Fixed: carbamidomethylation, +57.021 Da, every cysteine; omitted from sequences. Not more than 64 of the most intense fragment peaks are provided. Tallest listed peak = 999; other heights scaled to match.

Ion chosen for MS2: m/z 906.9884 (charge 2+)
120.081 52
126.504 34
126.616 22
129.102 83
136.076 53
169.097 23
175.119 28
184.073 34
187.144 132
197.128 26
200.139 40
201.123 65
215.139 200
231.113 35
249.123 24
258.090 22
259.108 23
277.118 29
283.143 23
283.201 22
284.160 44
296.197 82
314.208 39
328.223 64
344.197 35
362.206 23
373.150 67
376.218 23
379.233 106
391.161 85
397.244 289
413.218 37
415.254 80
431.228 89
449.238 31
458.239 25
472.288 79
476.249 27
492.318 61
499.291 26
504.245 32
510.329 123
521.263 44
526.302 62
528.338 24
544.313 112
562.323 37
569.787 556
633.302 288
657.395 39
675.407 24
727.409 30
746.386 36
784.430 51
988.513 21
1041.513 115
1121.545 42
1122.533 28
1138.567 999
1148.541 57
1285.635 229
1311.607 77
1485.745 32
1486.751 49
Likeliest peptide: TIISLFPPCGPSAPSLR
Estimated confidence: 0.99
Could also be: none close
Modifications: only the fixed ones | Monoisotopic mass: 1811.9604 Da | Precursor mass error: +1.0 ppm | Matched intensity: 67% | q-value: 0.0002 | Taxon: Phaffia rhodozyma | Precursor neutral mass: 1811.962 Da | Residues whose order the peaks leave open: T1-I2, P8-C9, P11-A13, P14-L16
Ions assigned: y11 = 1138.57; y11++ = 569.79; b4-H2O = 397.24; y12 = 1285.64; b2 = 215.14; a2 = 187.14; b5-H2O = 510.33; y10 = 1041.51; internal IIS-H2O = 296.20; b4 = 415.25; y4 = 472.29; internal IS = 201.12; b3 = 328.22; y5-NH3 = 526.30; F immonium = 120.08; y8 = 784.43; y14 isotope = 1486.75; y10++ = 521.26; y11-NH3 = 1121.55; b6-H2O = 657.40; internal IIS = 314.21; y14 = 1485.75; y7 = 727.41; y1 = 175.12; b2-H2O = 197.13; b6 = 675.41; b5 = 528.34; internal AP = 169.10; internal PC = 258.09
Likely interfering peptide: EFNIYCELLPCTQK, 2+, precursor 907.93. Ions: b2 = 277.12; y3 = 376.22; b3 = 391.16; b4 = 504.25; y5 = 633.30; y6 = 746.39; y8 = 988.51; y9 = 1148.54; y10 = 1311.61

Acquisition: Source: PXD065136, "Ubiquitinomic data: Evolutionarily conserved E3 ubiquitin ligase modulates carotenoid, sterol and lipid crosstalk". The biological source of the sample is Phaffia rhodozyma. Conditions of this sample: strain: CBS 6938; genotype: wild type; material: cells; time: 12 h culture; extract: K-ε-GG ubiquitin remnant peptide enrichment. Protein digestion was performed with trypsin. The spectra come from Q Exactive HF-X, and fragmentation was by HCD.